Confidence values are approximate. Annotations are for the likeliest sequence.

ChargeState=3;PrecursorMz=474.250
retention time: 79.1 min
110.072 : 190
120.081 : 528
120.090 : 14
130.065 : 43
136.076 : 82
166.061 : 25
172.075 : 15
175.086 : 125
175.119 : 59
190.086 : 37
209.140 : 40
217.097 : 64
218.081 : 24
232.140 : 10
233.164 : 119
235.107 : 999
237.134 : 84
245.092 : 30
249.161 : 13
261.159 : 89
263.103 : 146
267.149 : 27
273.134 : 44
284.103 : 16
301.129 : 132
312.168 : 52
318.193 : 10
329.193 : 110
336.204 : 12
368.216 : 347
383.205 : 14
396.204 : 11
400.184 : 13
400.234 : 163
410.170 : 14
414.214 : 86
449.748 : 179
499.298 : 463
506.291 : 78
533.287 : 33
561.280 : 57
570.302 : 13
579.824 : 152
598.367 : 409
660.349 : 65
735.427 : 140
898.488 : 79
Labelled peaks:
mz,ion
175.119,y1+ +R
232.140,y2+ +G
329.193,y3+ +P
400.234,y4+ +A
499.298,y5+ +V
598.367,y6+ +V
735.427,y7+ +H
368.216,y7++
898.488,y8+ +Y
449.748,y8++
506.291,y9++ +L
579.824,y10++ +F
263.103,b2+ +DF
410.170,b3+ +F
312.168,y3-NH3+
383.205,y4-NH3+
245.092,b2-H2O+
235.107,a2+
209.140,int. HV-CO
233.164,int. FL-CO
237.134,int. HV
261.159,int. FL
273.134,int. YH-CO
301.129,int. YH
336.204,int. HVV
414.214,int. LYH
561.280,int. FLYH
110.072,imm H
120.081,imm F
136.076,imm Y
Possible sequences: {"DFFLYHVVAPGR": 0.99}
Modifications: none | Elemental formula: C69H97N17O16 | Calculated mass: 1419.7299 Da | Explained intensity: 90% | Bonds covered: 10 of 11 | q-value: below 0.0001 | Protein: ErfK/YbiS/YcfS/YnhG family protein (Pden_0522, A1AZE0) | Organism: Paracoccus denitrificans | Neutral mass: 1419.728 Da | Order not shown by the fragments: D1-F2

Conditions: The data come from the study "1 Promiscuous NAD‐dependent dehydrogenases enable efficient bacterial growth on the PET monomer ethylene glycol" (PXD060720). This sample is of Paracoccus denitrificans SD1 origin. Recorded for this sample: material: cells. The protein sample was treated with trypsin for digestion. Instrument: Orbitrap Exploris 480; fragmentation: HCD.